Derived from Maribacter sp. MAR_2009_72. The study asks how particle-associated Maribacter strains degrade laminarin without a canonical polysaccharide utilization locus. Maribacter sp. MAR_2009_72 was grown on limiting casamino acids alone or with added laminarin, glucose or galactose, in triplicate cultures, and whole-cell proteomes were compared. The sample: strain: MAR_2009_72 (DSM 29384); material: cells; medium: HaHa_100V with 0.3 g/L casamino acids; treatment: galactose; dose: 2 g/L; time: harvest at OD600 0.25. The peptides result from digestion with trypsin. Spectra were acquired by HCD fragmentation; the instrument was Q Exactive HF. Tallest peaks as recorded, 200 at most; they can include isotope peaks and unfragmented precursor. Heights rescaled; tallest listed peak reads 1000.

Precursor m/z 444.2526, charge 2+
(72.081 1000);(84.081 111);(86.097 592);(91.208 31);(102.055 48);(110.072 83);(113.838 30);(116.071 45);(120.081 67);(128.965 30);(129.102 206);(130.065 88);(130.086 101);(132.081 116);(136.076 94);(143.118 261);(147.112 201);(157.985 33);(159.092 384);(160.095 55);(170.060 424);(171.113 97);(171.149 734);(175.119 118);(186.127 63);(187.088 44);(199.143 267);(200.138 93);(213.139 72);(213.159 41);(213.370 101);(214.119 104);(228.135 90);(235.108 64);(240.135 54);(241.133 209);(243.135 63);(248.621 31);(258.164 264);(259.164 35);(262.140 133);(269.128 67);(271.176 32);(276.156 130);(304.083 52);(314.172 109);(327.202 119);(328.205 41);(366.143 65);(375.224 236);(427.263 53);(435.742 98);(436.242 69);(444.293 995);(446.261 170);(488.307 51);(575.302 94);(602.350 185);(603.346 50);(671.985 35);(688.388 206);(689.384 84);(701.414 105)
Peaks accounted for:
mz,ion
72.081,imm(V)
84.081,imm(K-NH3)
86.097,imm(L/I)
102.055,imm(E)
129.102,y(1)-H2O
130.086,y(1)-NH3
147.112,y(1)
159.092,imm(W)
160.095,imm(W) isotope
258.164,a(2)
259.164,a(2) isotope
276.156,y(2)
327.202,internal-VNI
328.205,internal-VNI isotope
375.224,y(3)
435.742,p-NH3++
436.242,p-NH3++ isotope
488.307,y(4)
602.350,y(5)
701.414,y(6)
Likeliest peptide: WVNIVEK
Certainty: 0.99
Could also be: none found
PTMs: none; Elemental formula: C42H66N10O11; Calculated mass: 886.4913 Da; Error: -0.7 ppm; Cleavages seen: 6 of 6; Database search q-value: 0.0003; Precursor neutral mass: 886.491 Da; Stretches of unproven order: none